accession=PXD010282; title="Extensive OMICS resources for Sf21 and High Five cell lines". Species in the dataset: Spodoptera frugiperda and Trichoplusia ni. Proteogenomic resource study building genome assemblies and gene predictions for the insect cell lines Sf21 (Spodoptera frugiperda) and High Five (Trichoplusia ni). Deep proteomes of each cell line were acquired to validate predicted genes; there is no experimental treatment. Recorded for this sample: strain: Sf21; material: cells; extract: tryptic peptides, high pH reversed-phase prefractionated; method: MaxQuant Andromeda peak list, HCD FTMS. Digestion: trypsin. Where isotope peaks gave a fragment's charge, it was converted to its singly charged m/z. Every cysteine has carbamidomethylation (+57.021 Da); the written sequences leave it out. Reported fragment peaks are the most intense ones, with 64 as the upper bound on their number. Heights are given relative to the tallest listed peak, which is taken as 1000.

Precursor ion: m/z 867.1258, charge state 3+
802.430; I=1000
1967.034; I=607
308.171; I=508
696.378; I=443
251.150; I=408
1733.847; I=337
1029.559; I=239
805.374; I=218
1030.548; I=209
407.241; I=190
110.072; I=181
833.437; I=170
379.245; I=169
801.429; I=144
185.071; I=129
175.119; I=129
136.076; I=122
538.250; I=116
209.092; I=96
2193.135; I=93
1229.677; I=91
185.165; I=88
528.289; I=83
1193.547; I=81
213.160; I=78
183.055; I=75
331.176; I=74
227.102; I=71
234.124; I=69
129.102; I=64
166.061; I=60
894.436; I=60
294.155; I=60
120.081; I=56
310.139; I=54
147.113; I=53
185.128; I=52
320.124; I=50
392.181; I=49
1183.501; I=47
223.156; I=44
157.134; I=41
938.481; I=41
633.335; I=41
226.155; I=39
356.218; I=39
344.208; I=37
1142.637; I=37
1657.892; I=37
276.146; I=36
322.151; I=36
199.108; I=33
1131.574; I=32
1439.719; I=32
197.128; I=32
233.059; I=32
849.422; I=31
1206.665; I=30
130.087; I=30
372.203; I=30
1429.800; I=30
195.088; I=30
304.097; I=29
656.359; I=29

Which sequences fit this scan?
LHGVPEPPDLDSLSLPVHPAPQQR - 0.99

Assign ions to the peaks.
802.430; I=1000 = ?
1967.034; I=607 = y(18)
308.171; I=508 = b(3)
696.378; I=443 = y(6)
251.150; I=408 = b(2)
1733.847; I=337 = ?
1029.559; I=239 = y(9)
805.374; I=218 = ?
1030.548; I=209 = ?
407.241; I=190 = b(4)
110.072; I=181 = H immonium
833.437; I=170 = y(7)
379.245; I=169 = a(4)
801.429; I=144 = ?
185.071; I=129 = ?
175.119; I=129 = y(1)
136.076; I=122 = ?
538.250; I=116 = PPDLD internal
209.092; I=96 = PE-H2O internal
2193.135; I=93 = y(20)
1229.677; I=91 = y(11)
185.165; I=88 = ?
528.289; I=83 = y(4)
1193.547; I=81 = ?
213.160; I=78 = ?
183.055; I=75 = ?
331.176; I=74 = ?
227.102; I=71 = PE internal
234.124; I=69 = ?
129.102; I=64 = ?
166.061; I=60 = ?
894.436; I=60 = ?
294.155; I=60 = HGV internal
120.081; I=56 = ?
310.139; I=54 = PPD internal
147.113; I=53 = ?
185.128; I=52 = ?
320.124; I=50 = ?
392.181; I=49 = ?
1183.501; I=47 = ?
223.156; I=44 = a(2)
157.134; I=41 = ?
938.481; I=41 = ?
633.335; I=41 = b(6)
226.155; I=39 = ?
356.218; I=39 = ?
344.208; I=37 = ?
1142.637; I=37 = y(10)
1657.892; I=37 = y(15)
276.146; I=36 = ?
322.151; I=36 = ?
199.108; I=33 = PE-CO internal
1131.574; I=32 = ?
1439.719; I=32 = b(14)-H2O
197.128; I=32 = VP internal
233.059; I=32 = ?
849.422; I=31 = ?
1206.665; I=30 = ?
130.087; I=30 = ?
372.203; I=30 = ?
1429.800; I=30 = y(13)
195.088; I=30 = HG internal
304.097; I=29 = ?
656.359; I=29 = ?

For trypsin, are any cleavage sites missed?
Count: 0.

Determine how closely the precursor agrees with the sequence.
Theory gives m/z 867.1258; the error is then +0.1 ppm.

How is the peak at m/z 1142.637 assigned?
The peak at m/z 1142.637 is assigned to y(10), which represents the last 10 residues (LPVHPAPQQR), charge 1+.